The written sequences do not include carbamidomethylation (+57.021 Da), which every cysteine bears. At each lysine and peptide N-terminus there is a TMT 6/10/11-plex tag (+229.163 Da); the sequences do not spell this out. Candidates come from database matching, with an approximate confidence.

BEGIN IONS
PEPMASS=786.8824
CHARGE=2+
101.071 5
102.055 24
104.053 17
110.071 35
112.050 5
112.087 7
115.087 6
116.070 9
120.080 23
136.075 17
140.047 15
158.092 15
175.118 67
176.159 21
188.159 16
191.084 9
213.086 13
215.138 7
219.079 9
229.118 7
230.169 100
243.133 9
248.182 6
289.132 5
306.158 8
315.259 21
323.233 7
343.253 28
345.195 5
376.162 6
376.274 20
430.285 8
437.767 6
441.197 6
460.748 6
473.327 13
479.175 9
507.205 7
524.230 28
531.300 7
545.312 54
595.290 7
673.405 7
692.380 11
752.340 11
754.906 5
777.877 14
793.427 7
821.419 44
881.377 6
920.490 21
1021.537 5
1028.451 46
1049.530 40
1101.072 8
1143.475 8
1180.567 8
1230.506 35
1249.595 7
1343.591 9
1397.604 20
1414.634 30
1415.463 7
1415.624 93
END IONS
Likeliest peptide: LSDFEVEMSMR
Posterior probability: 0.99
Monoisotopic mass: 1571.7527 Da
Precursor error: -1.5 ppm
Explained intensity: 63%
Cleavages seen: 10 of 10
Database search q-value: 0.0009
Protein match: Peptidase M3A/M3B catalytic domain-containing protein (NEMVEDRAFT_v1g178888, A7RJZ8)
Residues: 92-102
Species: Nematostella vectensis
Measured neutral mass: 1571.750 Da
Identified fragments: imm E at 102.055, imm M at 104.053, imm R-NH3 at 112.087, imm F at 120.080, y1-NH3 at 158.092, y1 at 175.118, MS-CO internal at 191.084, MS internal at 219.079, EV internal at 229.118, tag ion at 230.169, y2-NH3 at 289.132, y2 at 306.158, a1 at 315.259, b1 at 343.253, y3-NH3 at 376.162, b2 at 430.285, y7++ at 441.197, SDFE internal at 479.175, y4-NH3 at 507.205, y4 at 524.230, b3 at 545.312, b4 at 692.380, y6 at 752.340, p-H2O++ at 777.877, a5 at 793.427, b5 at 821.419, y7 at 881.377, b6 at 920.490, a7 at 1021.537, y8 at 1028.451, b7 at 1049.530, y9 at 1143.475, b8 at 1180.567, y10 at 1230.506, b9-H2O at 1249.595

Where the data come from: Source organism: Nematostella vectensis. Sample details: material: decellularized mesoglea (extracellular matrix). Proteolytic enzyme: trypsin. Acquired on Q Exactive.